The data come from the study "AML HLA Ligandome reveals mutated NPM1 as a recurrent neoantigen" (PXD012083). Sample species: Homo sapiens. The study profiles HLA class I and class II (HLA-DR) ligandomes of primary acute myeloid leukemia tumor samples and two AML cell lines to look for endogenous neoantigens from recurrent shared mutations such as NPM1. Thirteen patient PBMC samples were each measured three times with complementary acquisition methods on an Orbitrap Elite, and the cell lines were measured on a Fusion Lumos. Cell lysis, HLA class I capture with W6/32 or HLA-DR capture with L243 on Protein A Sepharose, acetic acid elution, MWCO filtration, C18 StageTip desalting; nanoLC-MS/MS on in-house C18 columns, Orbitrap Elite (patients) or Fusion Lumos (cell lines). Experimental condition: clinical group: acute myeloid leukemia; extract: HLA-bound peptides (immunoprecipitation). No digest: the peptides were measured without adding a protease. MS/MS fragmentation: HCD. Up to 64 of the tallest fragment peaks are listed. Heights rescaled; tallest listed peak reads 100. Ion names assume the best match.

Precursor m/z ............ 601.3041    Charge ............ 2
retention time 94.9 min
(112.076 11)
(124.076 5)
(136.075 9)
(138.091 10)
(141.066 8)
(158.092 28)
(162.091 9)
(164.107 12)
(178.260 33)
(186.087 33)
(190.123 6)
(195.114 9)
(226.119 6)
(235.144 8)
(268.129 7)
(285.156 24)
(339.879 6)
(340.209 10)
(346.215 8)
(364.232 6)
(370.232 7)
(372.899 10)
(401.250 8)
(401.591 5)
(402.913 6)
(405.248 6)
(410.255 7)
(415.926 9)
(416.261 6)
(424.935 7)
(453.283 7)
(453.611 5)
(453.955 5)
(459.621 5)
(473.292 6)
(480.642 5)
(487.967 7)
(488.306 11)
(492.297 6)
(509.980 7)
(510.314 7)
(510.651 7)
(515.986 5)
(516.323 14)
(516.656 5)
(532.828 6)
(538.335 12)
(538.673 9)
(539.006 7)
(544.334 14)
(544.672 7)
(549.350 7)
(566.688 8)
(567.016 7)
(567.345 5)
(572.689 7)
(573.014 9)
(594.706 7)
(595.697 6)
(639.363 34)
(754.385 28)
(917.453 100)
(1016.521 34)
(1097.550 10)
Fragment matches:
136.075 imm. Y
158.092 a2
186.087 b2
268.129 b3-NH3
285.156 b3
492.297 y4
639.363 y5
754.385 y6
917.453 y7
1016.521 y8
Top candidate: NAVYDFFIGR
Posterior probability: 0.99
Elemental formula: C57H80N14O15 | Calculated mass: 1200.5928 Da | Intensity explained: 41% | Bond coverage: 5 of 9 | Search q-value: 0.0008 | Protein match: Delta(14)-sterol reductase LBR (LBR, Q14739) | Location: 363-372 | Organism: Homo sapiens | Order not fixed by the main ion series: N1-A2, F7-R10